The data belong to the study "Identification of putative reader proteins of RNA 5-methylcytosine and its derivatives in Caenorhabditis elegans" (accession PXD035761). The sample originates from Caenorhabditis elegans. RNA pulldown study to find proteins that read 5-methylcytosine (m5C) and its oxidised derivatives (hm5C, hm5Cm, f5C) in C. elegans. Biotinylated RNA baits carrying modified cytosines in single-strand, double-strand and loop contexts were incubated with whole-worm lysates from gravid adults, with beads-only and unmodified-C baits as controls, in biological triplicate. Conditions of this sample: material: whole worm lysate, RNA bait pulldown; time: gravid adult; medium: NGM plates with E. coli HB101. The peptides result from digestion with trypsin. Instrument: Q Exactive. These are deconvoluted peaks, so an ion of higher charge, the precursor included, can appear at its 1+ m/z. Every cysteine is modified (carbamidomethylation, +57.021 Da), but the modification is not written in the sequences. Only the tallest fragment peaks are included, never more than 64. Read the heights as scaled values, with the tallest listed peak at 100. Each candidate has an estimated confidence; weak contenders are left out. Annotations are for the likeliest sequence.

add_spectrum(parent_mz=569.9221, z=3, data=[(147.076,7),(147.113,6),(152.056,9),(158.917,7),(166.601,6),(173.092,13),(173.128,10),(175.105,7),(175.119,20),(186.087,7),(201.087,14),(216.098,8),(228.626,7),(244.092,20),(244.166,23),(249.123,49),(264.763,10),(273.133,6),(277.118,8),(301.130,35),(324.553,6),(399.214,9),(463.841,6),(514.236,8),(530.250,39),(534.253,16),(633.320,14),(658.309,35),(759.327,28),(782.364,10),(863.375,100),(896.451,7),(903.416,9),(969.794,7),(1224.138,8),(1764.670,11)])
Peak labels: 175.12 -> y1+, 273.13 -> a2+, 301.13 -> b2+, 399.21 -> y3+, 530.25 -> y4+, 658.31 -> y5+, 759.33 -> b6+
Best match: YHEITDYQQMSHR, 99%
Modified residues: none; Mass error: -1.5 ppm; Bonds covered: 6 of 12; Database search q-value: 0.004; Source protein: DNA-directed RNA polymerase subunit (rpoa-1, G5ED21); Organism: Caenorhabditis elegans; Precursor neutral mass: 1706.744 Da